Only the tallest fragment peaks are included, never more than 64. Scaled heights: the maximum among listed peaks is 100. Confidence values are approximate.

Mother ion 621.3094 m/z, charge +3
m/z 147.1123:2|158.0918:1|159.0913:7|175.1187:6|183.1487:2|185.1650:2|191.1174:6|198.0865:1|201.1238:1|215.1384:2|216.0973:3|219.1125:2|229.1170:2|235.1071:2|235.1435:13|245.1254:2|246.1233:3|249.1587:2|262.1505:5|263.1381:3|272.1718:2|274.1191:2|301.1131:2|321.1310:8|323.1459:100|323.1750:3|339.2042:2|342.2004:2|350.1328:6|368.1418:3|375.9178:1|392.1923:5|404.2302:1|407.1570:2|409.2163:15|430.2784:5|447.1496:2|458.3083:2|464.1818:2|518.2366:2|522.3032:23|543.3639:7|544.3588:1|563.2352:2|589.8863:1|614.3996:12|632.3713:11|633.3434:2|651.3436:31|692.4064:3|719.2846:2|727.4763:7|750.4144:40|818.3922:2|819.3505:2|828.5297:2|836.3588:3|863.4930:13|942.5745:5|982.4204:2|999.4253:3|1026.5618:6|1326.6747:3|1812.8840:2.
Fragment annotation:
  158.09 y1-NH3
  159.09 immonium W
  175.12 y1
  201.12 internal VE-CO
  229.12 internal VE
  235.11 internal FS
  235.14 a2
  245.13 b2-H2O
  246.12 internal SW-CO
  262.15 y2
  263.14 b2
  274.12 internal SW
  301.11 internal DGQ
  342.20 internal LVE
  392.19 y3-NH3
  409.22 y3
  518.24 b4-H2O
  522.30 y4
  633.34 y5-H2O
  651.34 y5
  750.41 y6
  836.36 b7
  863.49 y7
  999.43 b8
  1026.56 y8
  1326.67 y11
Best match: VYSWDGQYLVEIFSR (0.99)
PTMs: none; Chemical formula: C88H124N20O25; Calculated mass: 1860.9046 Da; Error: +0.9 ppm; Intensity explained: 47%

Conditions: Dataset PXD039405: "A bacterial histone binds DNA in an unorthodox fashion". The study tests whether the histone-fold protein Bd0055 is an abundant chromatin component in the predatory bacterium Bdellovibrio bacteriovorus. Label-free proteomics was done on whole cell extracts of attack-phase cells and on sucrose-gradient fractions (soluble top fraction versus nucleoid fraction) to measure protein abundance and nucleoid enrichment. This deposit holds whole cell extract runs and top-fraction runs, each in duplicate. Experimental condition: organism: Bdellovibrio bacteriovorus; material: cells; extract: whole cell extract; method: Q Exactive, HCD, 120 min gradient. Peptides were generated by digestion with trypsin. Precursor fragmentation: HCD.